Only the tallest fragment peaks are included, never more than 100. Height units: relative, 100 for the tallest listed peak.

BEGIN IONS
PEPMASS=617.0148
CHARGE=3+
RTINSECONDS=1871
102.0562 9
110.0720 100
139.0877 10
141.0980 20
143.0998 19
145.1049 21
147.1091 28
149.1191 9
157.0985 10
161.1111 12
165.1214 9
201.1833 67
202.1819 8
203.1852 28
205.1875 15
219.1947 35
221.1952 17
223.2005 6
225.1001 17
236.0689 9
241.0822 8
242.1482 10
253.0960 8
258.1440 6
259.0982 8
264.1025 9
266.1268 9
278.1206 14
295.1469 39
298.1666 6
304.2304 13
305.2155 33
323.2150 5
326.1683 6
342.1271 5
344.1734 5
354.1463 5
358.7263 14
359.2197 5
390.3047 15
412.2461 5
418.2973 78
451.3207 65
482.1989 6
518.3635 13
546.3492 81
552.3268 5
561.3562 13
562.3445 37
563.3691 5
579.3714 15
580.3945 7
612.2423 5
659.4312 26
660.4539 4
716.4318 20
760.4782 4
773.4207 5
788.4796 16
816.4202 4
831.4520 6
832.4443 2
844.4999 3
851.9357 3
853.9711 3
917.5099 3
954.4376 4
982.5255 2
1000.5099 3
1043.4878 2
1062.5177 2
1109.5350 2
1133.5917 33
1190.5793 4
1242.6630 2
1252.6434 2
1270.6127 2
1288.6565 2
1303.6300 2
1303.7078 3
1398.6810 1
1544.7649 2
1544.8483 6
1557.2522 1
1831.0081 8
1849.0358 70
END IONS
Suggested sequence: (itraq8)-LQLEETDHQK(itraq8)
Certainty: 99%
Modified residues: an iTRAQ 8-plex tag on the N-terminus and an iTRAQ 8-plex tag on K10
Chemical formula: C66[13C]14H133N21[15N]2O26
Calculated mass: 1848.0203 Da
Precursor mass error: +1.3 ppm
Matched intensity: 43%
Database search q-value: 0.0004
Neutral mass: 1848.023 Da
Peak labels: 110.0720 [immonium H] | 546.3492 [b2] | 418.2973 [b1] | 451.3207 [y1] | 562.3445 [y2-NH3] | 1133.5917 [b7] | 659.4312 [b3] | 716.4318 [y3] | 788.4796 [b4] | 579.3714 [y2] | 390.3047 [a1] | 358.7263 [y3 2+] | 518.3635 [a2] | 242.1482 [internal QL] | 482.1989 [internal TDHQ] | 831.4520 [y4] | 760.4782 [a4] | 1190.5793 [y7] | 917.5099 [b5] | 1252.6434 [b8-H2O] | 1398.6810 [b9]

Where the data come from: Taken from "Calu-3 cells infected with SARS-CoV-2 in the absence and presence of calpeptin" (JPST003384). Sample origin: Homo sapiens. Sample conditions: strain: Calu-3; material: cells. The sample was digested using trypsin. The data come from TripleTOF 5600.